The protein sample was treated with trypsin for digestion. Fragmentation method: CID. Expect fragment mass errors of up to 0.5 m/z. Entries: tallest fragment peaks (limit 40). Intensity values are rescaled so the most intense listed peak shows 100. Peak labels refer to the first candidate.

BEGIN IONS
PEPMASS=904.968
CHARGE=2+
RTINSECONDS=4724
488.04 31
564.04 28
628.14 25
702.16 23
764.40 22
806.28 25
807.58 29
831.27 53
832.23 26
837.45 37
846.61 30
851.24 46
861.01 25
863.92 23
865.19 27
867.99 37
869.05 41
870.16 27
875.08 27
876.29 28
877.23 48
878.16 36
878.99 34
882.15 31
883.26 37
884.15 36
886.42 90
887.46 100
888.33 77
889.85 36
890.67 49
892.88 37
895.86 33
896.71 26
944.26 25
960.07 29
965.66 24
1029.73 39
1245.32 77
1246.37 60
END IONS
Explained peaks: 488.04 y5 | 702.16 y7 | 831.27 y8 | 944.26 y9 | 1245.32 y12 | 564.04 b5 | 764.40 b7 | 865.19 b8 | 895.86 parent-H2O++ | 832.23 y8 isotope | 1246.37 y12 isotope
First choice: TDAIYEATLETIANVGK - 90%
PTMs: none; Elemental formula: C79H129N19O29; Share of listed intensity explained: 26%; Backbone bonds with an ion: 6 of 16; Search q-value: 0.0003; Observed mass: 1807.921 Da; Residues whose order the peaks leave open: T1-Y5, E6-A7, T11-I12, A13-K17